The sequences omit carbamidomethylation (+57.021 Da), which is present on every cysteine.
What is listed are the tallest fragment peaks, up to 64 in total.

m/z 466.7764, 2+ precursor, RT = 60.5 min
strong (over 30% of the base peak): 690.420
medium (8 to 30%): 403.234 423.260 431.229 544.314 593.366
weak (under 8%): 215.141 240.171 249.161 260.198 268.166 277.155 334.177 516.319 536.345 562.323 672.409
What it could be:
- EIPGIYIK (0.99)
Mods: none; Elemental formula: C45H73N9O12; Theoretical neutral mass: 931.5379 Da; Mass error: +0.4 ppm; Matched intensity: 88%; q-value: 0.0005; Protein: Baseplate protein J-like barrel domain-containing protein (A0A6M4B7M4); Observed mass: 931.538 Da; Order not fixed by the main ion series: E1-I2, I7-K8
Explained peaks: 260.198 y2 +IK, 423.260 y3 +Y, 536.345 y4 +I, 593.366 y5 +G, 690.420 y6 +P, 215.141 a2, 249.161 int. IY-CO, 268.166 int. IPG, 277.155 int. IY, 334.177 int. GIY, 431.229 int. PGIY, 544.314 int. PGIYI

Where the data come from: Enzymatic digestion was performed using trypsin. Spectra were acquired on timsTOF HT.